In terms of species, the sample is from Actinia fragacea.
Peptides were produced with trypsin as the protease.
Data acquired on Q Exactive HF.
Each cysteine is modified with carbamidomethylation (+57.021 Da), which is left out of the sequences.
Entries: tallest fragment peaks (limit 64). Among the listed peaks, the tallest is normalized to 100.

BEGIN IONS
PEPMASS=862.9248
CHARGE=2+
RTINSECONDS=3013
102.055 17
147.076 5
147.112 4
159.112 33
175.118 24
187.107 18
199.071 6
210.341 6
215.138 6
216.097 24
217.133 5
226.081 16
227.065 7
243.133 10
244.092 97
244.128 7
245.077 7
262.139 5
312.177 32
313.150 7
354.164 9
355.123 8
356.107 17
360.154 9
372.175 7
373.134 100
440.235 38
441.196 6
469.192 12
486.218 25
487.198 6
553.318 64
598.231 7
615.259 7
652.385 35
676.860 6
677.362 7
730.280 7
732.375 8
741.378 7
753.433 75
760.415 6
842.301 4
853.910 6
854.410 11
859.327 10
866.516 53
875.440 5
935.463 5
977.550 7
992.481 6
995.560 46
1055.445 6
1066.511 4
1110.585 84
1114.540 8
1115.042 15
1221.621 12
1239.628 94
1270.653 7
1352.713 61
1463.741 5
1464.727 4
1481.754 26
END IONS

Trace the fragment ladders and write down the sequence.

Neutral mass 1723.835 Da (precursor m/z 862.9248, 2+).

From the C-terminus, the y series, with water plus one proton (19.018) as its origin:
y1 175.118: +156.100 = R
y2 312.177: +137.059 = H
y3 440.235: +128.058 = Q
y4 553.318: +113.083 = L/I
y5 652.385: +99.067 = V
y6 753.433: +101.048 = T
y7 866.516: +113.083 = L/I
y8 995.560: +129.044 = E
y9 1110.585: +115.025 = D
y10 1239.628: +129.043 = E
y11 1352.713: +113.085 = L/I
y12 1481.754: +129.041 = E
Last y -> MH+ (whole peptide): 243.09 = a gap (could be D + Q, or E + N, or G + W, in either order)

b ladder as read from the N-terminus, with a proton (1.007) as the base:
b2 244.092: +243.085 = a gap (could be D + Q, or E + N, or G + W, in either order)
b3 373.134: +129.042 = E
b4 486.218: +113.084 = L/I
b5 615.259: +129.041 = E
b6 730.280: +115.021 = D
b7 859.327: +129.047 = E

Reading, N- to C-terminus: [243.085 Da]ELEDELTVLQHR (unresolved stretches are given as masses). I and L are not distinguished.

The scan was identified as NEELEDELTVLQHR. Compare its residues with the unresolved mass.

243.085 Da is NE, whose residues add up to 243.086.
Peptide mass: 1723.838 Da (calculated).

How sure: secure, 99%
Identified fragments: immonium E = 102.055 | y1+ = 175.118 | internal-LT = 215.138 | a2+ = 216.097 | b2-H2O+ = 226.081 | b2-NH3+ = 227.065 | internal-EL = 243.133 | b2+ = 244.092 | internal-ED = 245.077 | y2+ = 312.177 | internal-EEL-H2O = 354.164 | b3-H2O+ = 355.123 | b3-NH3+ = 356.107 | internal-EEL = 372.175 | b3+ = 373.134 | y3+ = 440.235 | b4-NH3+ = 469.192 | b4+ = 486.218 | internal-ELED = 487.198 | y4+ = 553.318 | b5-NH3+ = 598.231 | b5+ = 615.259 | y5+ = 652.385 | y11++ = 676.860 | y11++ M+1 = 677.362 | b6+ = 730.280 | y12-H2O++ = 732.375 | y12++ = 741.378 | y6+ = 753.433 | b7-NH3+ = 842.301 | precursor-H2O++ = 853.910 | precursor-NH3++ = 854.410 | b7+ = 859.327 | y7+ = 866.516 | y8-H2O+ = 977.550 | y8+ = 995.560 | b9-H2O+ = 1055.445 | y9+ = 1110.585 | y10-H2O+ = 1221.621 | y10+ = 1239.628 | y11+ = 1352.713 | y12-H2O+ = 1463.741 | y12-NH3+ = 1464.727 | y12+ = 1481.754